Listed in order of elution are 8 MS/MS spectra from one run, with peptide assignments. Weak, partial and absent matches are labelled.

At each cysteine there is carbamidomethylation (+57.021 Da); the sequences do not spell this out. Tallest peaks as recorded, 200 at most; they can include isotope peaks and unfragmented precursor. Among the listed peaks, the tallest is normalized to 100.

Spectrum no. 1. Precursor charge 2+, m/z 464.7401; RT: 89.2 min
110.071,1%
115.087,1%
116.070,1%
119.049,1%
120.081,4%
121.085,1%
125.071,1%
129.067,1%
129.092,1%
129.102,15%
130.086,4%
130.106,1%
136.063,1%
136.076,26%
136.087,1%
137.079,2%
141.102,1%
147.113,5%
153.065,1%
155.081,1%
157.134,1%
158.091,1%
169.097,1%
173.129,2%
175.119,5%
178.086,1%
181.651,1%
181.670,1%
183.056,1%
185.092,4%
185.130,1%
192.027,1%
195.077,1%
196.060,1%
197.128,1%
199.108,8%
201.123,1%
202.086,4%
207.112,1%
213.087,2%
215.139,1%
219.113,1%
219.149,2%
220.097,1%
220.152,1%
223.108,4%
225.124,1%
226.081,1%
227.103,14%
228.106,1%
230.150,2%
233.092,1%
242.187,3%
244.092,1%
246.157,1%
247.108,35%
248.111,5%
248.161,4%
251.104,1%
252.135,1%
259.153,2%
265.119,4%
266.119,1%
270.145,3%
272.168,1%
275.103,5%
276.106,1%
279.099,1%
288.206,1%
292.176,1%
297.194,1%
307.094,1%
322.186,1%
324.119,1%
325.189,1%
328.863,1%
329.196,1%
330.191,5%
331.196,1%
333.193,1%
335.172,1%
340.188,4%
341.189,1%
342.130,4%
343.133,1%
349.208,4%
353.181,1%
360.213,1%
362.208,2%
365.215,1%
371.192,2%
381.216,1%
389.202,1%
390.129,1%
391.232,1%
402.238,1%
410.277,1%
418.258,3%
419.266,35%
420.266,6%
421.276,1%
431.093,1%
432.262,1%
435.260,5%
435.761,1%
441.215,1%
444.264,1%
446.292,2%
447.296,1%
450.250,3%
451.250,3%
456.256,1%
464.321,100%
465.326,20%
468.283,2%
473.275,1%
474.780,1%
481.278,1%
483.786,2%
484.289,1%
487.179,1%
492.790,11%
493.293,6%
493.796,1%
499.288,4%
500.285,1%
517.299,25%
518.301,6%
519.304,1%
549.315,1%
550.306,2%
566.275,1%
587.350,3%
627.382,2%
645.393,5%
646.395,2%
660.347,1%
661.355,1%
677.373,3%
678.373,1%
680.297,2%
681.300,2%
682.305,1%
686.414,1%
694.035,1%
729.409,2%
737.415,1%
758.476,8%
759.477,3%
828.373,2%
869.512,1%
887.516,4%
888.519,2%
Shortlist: none found

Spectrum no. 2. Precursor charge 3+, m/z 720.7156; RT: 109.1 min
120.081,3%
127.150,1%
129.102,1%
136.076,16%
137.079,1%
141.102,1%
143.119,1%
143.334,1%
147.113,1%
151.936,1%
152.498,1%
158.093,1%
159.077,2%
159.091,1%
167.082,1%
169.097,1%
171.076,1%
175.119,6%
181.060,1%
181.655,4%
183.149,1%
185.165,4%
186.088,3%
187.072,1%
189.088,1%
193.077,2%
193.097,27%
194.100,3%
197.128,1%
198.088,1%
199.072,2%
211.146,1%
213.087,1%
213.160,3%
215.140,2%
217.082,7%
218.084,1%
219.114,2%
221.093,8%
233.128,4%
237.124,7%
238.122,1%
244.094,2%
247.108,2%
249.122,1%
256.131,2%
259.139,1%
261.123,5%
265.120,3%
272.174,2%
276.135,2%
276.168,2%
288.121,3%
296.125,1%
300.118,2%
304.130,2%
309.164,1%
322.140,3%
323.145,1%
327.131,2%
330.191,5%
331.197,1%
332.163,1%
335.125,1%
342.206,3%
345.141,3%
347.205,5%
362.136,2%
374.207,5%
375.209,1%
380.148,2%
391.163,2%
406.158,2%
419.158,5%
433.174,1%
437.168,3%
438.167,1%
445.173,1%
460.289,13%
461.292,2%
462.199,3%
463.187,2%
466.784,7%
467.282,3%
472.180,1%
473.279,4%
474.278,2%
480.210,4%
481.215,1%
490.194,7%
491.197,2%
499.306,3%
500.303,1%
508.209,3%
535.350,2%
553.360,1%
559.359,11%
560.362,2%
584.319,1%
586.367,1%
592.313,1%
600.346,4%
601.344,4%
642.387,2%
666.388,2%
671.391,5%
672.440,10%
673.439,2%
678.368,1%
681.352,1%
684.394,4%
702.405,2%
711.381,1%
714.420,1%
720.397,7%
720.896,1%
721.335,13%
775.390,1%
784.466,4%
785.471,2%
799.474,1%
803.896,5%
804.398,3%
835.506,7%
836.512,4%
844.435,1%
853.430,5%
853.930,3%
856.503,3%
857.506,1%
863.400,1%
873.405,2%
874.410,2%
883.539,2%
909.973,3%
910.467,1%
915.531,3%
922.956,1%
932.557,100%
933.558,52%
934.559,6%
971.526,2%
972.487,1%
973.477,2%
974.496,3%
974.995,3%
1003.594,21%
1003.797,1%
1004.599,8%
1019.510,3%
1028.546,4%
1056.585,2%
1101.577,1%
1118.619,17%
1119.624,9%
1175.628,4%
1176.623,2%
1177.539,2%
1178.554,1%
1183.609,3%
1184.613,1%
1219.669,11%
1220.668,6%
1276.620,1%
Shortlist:
1. VIEIVGTSPDGVDAAIQGGLAR and a sodium ion in place of a proton (+21.982 Da), position not fixed by the fragments: 0.40
Explained peaks: y1-17 158.09, y1 175.12, a2 185.17, b2 213.16, b3 342.21, y5 473.28, y5 isotope 474.28, y6-17 584.32, y14^2+ 681.35, y7 714.42, y16^2+ 775.39, y17^2+ 803.90, y17^2+ isotope 804.40, y18-18^2+ 844.44, y18^2+ 853.43, y18^2+ isotope 853.93, y9 856.50, y9 isotope 857.51, y19^2+ 909.97, y19^2+ isotope 910.47, y10 971.53, y20^2+ 974.50, y20^2+ isotope 975.00

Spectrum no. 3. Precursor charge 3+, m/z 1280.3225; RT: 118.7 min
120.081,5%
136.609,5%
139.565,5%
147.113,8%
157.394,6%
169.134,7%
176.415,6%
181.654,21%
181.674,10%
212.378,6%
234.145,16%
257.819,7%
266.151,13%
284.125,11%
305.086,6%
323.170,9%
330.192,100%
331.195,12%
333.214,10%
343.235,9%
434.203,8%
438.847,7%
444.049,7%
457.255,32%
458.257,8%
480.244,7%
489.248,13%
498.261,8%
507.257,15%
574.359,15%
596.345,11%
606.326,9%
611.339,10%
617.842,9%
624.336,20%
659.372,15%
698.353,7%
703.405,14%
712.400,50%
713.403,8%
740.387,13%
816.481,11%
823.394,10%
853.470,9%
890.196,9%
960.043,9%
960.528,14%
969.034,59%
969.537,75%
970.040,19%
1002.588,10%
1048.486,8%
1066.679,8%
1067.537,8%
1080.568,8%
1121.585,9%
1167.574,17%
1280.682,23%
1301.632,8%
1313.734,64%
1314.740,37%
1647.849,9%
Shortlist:
1. FSQASVDSPRPAGEVTGTNPPAGTTVPVDSVIELQVSK isolated at M+1: 0.85
Matched intensity: 42% | Taxon: Mycobacterium tuberculosis
Explained peaks: immonium F 120.08, y1 147.11, y2 234.15, internal PPA 266.15, internal PPAG 323.17, y3 333.21, b4 434.20, y5 574.36, internal PVDSVI 611.34, y6 703.41, y7 816.48, y19-18^2+ 960.04, y19-17^2+ 960.53, y19^2+ 969.03, y19^2+ isotope 969.54, y19^2+ 2nd isotope 970.04, y9 1002.59, b21^2+ 1048.49, y12 1313.73, y12 isotope 1314.74

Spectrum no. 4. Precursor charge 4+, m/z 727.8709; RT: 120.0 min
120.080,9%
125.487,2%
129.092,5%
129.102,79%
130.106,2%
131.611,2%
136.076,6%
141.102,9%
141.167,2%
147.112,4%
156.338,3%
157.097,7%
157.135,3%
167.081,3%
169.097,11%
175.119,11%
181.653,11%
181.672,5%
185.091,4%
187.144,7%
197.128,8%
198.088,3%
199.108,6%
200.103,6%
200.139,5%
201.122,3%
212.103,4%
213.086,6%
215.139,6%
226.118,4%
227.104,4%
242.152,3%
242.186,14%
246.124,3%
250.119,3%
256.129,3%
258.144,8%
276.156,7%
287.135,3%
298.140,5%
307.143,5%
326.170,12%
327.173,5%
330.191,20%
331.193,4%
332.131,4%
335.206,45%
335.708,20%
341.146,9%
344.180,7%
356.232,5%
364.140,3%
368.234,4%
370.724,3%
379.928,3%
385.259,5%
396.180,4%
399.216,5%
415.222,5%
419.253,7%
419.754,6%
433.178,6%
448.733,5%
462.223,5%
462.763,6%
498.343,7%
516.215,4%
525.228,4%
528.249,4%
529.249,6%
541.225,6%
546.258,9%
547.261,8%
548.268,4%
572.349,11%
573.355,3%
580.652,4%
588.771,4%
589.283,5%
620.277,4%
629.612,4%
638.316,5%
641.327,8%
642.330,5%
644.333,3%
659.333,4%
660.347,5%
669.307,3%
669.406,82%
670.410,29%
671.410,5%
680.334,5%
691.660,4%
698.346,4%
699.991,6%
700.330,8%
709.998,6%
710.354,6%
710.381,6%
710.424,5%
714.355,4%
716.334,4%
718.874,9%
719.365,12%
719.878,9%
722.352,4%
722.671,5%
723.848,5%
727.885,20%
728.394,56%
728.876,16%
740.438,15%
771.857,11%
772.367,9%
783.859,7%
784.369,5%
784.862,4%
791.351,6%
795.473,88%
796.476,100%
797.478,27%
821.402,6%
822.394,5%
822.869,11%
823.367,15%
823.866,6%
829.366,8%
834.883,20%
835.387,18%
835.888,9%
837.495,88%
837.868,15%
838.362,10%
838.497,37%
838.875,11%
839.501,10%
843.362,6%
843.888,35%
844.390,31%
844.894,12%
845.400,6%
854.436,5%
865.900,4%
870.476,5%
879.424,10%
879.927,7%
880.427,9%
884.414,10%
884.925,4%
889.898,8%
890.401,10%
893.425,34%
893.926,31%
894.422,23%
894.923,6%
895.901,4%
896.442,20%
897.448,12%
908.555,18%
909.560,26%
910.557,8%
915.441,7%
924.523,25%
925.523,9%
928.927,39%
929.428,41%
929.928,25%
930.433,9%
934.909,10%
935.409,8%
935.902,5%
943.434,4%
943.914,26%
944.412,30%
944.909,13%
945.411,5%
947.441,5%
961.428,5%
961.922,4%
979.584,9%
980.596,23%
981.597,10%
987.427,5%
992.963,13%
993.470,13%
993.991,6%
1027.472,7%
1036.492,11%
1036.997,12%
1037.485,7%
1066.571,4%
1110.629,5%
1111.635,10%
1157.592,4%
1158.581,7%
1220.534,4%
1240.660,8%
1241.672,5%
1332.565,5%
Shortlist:
1. VGAKPAGEADPYRDN(deam)GSVAQSPAPGGLGIR: 0.85
Matched intensity: 48% | Taxon: Mycobacterium tuberculosis
Explained peaks: a2 129.10, a2 isotope 130.11, immonium Y 136.08, internal PA-28 141.10, b2 157.10, internal SP-18 167.08, internal PA 169.10, y1 175.12, internal SP 185.09, internal AQ 200.10, a3 200.14, internal PGG 212.10, internal DP 213.09, internal PAG 226.12, internal SPA 256.13, internal SVA 258.14, internal AQS 287.14, y7^2+ 335.21, y7^2+ isotope 335.71, b4 356.23, y8^2+ 370.72, y9^2+ 419.25, y9^2+ isotope 419.75, b10^2+ 448.73, y10^2+ 462.76, internal PAGEAD 541.23, y6 572.35, y6 isotope 573.36, y7 669.41, y7 isotope 670.41, y7 2nd isotope 671.41, b8 710.38, b14^2+ 714.36, y8 740.44, b15^2+ 771.86, b16-18^2+ 791.35, b17-18^2+ 834.88, b17-18^2+ isotope 835.39, b17-18^2+ 2nd isotope 835.89, y9 837.50, y9 isotope 838.50, y9 2nd isotope 839.50, b17^2+ 843.89, b17^2+ isotope 844.39, b17^2+ 2nd isotope 844.89, b17^2+ 3rd isotope 845.40, b10-17 879.42, b10-17 isotope 880.43, b18-18^2+ 884.41, b18^2+ 893.43, b18^2+ isotope 893.93, b18^2+ 2nd isotope 894.42, b18^2+ 3rd isotope 894.92, b10 896.44, b10 isotope 897.45, y10 924.52, y10 isotope 925.52, b19^2+ 928.93, b19^2+ isotope 929.43, b19^2+ 2nd isotope 929.93, b19^2+ 3rd isotope 930.43, b20^2+ 992.96, b20^2+ isotope 993.47, b21-18^2+ 1027.47, b21^2+ 1036.49, b21^2+ isotope 1037.00

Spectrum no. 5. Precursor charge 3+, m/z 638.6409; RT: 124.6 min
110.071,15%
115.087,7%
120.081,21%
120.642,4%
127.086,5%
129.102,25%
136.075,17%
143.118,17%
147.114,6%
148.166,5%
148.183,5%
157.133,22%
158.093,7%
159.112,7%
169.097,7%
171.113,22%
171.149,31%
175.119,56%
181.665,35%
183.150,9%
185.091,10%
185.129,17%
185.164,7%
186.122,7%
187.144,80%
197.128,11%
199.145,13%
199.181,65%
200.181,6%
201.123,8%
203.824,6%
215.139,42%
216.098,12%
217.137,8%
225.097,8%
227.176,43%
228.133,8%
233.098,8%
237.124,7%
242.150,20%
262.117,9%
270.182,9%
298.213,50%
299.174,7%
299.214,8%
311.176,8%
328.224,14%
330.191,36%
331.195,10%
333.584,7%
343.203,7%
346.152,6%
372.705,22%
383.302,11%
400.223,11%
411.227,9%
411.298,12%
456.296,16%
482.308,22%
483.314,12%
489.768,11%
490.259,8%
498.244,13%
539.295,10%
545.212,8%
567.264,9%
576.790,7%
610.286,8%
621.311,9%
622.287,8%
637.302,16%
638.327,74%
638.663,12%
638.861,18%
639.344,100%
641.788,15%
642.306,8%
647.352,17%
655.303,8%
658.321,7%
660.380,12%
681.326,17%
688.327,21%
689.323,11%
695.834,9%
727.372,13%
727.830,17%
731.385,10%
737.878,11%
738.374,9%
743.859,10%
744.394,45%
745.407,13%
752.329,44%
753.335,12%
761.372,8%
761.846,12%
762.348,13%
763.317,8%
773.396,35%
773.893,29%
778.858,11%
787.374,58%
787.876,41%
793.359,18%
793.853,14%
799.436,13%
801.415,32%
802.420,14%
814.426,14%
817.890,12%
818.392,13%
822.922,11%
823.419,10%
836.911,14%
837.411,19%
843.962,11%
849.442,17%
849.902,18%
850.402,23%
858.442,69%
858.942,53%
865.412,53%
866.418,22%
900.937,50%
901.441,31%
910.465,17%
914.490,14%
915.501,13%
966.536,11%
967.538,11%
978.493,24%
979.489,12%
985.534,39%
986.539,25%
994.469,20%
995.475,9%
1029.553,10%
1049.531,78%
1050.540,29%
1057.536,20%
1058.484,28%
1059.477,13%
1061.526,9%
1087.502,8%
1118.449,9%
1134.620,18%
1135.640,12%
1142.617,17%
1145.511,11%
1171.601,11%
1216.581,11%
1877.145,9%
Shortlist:
1. TLIMATHSPSM(ox)TQHADR isolated at M+1: 0.90
Matched intensity: 14% | Taxon: Mycobacterium tuberculosis
Explained peaks: immonium H 110.07, y1-17 158.09, y1 175.12, a2 187.14, b2-18 197.13, b2 215.14, b3 328.22, y4 498.24, y11^2+ 641.79, y13-64^2+ 695.83, y13^2+ 727.83, y14^2+ 793.36, y15-64^2+ 817.89, y15-64^2+ isotope 818.39, y15^2+ 849.90, y15^2+ isotope 850.40, y9 1058.48, y10 1145.51

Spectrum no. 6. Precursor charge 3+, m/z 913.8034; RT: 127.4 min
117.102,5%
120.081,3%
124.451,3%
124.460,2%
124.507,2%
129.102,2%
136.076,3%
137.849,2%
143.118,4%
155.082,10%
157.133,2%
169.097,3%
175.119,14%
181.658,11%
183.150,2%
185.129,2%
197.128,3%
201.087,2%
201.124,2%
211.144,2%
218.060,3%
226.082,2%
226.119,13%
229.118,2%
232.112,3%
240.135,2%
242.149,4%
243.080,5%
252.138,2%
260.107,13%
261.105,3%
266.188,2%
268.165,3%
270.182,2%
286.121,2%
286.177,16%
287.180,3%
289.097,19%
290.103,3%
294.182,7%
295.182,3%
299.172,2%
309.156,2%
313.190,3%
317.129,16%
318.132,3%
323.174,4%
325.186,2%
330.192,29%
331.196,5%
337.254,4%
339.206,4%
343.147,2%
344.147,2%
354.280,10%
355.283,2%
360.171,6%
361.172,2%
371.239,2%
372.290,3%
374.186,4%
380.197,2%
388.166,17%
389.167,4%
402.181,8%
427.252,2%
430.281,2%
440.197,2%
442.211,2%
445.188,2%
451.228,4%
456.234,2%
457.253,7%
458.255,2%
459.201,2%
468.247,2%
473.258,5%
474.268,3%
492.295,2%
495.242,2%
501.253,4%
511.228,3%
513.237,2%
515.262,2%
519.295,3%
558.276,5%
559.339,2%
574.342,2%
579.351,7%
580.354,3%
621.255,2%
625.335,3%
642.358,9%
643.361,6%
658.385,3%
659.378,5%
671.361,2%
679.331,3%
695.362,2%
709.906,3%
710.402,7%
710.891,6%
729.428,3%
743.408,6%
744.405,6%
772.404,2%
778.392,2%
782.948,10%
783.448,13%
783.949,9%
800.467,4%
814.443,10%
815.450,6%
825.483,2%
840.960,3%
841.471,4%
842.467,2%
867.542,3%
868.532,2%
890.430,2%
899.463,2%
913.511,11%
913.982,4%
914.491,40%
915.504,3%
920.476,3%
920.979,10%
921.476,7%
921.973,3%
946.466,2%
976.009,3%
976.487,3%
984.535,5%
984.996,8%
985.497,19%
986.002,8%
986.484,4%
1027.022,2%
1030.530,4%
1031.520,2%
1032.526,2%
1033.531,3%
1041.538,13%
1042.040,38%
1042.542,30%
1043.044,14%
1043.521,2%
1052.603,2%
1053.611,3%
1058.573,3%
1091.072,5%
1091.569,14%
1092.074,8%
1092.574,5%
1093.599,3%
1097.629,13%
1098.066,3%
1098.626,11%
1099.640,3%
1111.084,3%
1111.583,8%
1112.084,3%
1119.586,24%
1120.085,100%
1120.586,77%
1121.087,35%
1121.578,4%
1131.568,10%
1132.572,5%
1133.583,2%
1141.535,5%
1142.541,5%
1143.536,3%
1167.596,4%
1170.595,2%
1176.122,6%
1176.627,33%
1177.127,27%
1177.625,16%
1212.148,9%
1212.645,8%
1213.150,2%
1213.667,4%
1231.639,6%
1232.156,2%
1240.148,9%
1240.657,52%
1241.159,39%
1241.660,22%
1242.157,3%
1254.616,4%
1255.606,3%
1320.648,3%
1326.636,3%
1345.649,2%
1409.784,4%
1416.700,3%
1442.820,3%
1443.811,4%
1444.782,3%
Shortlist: unknown

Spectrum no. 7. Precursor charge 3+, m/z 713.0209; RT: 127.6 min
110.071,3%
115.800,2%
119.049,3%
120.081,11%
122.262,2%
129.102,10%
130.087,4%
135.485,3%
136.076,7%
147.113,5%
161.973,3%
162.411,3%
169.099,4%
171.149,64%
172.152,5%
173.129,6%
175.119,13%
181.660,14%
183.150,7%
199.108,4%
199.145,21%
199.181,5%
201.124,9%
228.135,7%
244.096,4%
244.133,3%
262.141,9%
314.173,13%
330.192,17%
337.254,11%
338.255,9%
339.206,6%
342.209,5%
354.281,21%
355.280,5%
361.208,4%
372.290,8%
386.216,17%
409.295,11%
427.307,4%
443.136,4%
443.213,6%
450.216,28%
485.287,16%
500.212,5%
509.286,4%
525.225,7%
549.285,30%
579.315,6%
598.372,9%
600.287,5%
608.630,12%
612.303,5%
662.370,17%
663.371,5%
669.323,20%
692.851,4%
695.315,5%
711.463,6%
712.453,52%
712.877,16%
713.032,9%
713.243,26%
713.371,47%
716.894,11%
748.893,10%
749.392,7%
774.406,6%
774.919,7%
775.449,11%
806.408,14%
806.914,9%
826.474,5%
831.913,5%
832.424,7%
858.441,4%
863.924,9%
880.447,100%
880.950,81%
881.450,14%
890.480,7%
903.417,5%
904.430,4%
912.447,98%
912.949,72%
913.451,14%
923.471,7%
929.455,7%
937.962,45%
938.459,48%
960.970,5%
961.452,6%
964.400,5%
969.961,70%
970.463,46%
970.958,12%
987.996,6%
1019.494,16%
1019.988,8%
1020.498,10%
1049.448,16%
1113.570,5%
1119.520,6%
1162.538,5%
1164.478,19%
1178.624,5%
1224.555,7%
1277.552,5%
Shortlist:
1. VVDPDDIETLQDLIVGAM(ox)R with a sodium ion in place of a proton (+21.982 Da); the site is not settled: 0.90
Taxon: Mycobacterium tuberculosis
Explained peaks: a2 171.15, a2 isotope 172.15, y1 175.12, b2 199.15, internal VGA 228.14, b3 314.17, y4-64 386.22, y4 450.22, y5-64 485.29, y5 549.29, y6-64 598.37, y16^3+ 608.63, y6 662.37, y6 isotope 663.37, y13-64^2+ 716.89, y13^2+ 748.89, y13^2+ isotope 749.39, y14-64^2+ 774.41, y7 775.45, y14^2+ 806.41, y14^2+ isotope 806.91, y15^2+ 863.92, y16-64^2+ 880.45, y16-64^2+ isotope 880.95, y16-64^2+ 2nd isotope 881.45, y8 890.48, y16^2+ 912.45, y16^2+ isotope 912.95, y16^2+ 2nd isotope 913.45, y17-64^2+ 937.96, y17-64^2+ isotope 938.46, y17-17^2+ 961.45, y17^2+ 969.96, y17^2+ isotope 970.46, y17^2+ 2nd isotope 970.96, y18^2+ 1019.49, y18^2+ isotope 1019.99, y18^2+ 2nd isotope 1020.50, b10 1119.52

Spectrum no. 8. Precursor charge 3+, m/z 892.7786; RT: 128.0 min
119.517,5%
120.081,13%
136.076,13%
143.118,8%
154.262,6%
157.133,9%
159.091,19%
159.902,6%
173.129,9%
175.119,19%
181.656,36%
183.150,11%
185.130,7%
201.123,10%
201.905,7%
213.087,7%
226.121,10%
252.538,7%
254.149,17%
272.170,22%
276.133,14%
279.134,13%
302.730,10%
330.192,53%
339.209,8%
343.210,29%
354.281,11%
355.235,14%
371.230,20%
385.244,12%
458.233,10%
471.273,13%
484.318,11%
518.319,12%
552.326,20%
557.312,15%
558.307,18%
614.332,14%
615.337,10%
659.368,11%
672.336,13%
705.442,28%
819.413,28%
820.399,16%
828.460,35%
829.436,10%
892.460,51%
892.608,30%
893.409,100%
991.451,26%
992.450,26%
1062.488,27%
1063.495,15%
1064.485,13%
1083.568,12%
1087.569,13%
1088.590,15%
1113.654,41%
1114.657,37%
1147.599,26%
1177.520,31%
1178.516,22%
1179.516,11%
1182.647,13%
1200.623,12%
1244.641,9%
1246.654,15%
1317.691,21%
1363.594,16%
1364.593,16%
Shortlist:
1. IGTLVPGAPASYAIWDAGDFDVDAPR isolated at M+2: 0.99
Matched intensity: 35% | Taxon: Mycobacterium tuberculosis
Explained peaks: immonium F 120.08, immonium Y 136.08, a2 143.12, immonium W 159.09, y1 175.12, internal PGA 226.12, b3-18 254.15, y2 272.17, y3 343.21, internal GTLV 371.23, b4 385.24, y4 458.23, b5 484.32, y5 557.31, y6 672.34, y7 819.41, y9 991.45, y9 isotope 992.45, y10 1062.49, y10 isotope 1063.50, y11 1177.52, y11 isotope 1178.52, y11 2nd isotope 1179.52, y12 1363.59, y12 isotope 1364.59

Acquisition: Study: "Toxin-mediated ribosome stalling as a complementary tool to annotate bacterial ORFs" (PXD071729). Organism of origin: Mycobacterium tuberculosis H37Rv. Digestion was done with trypsin. The measurements were made on Orbitrap Eclipse.